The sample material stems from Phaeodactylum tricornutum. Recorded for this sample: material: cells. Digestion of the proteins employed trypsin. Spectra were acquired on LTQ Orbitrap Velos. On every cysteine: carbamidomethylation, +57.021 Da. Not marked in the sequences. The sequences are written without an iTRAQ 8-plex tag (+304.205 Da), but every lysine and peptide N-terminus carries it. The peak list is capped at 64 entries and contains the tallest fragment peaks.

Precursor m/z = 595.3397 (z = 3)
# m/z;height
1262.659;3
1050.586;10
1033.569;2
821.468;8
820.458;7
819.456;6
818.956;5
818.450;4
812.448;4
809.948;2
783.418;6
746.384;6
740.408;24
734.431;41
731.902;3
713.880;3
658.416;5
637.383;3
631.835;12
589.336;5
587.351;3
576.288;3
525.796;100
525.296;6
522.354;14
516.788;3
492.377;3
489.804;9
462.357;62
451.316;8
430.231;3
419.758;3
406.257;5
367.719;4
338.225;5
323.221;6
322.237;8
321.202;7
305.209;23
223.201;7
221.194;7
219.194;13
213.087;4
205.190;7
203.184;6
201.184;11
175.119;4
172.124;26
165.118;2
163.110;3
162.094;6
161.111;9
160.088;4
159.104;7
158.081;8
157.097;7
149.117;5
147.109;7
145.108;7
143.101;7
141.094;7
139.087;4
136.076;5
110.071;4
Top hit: TIRYPDPDAK
Est. probability: 0.99
Runners-up: -
PTMs: only the fixed ones
Chemical formula: C66[13C]14H130N20[15N]2O23
Taxon: Phaeodactylum tricornutum
Observed mass: 1782.997 Da
Stretches of unproven order: I2-R3, P5-D6
Marked peaks: imm. Y 136.076; intact tag 305.209; b3++ 338.225; y4++ 367.719; b1 406.257; b4++ 419.758; y1 451.316; b6-H2O++ 516.788; y2 522.354; b6++ 525.796; parent-H2O+++ 589.336; b8++ 631.835; y3 637.383; b3-NH3 658.416; y4 734.431; b6-NH3 1033.569; b6 1050.586; b8 1262.659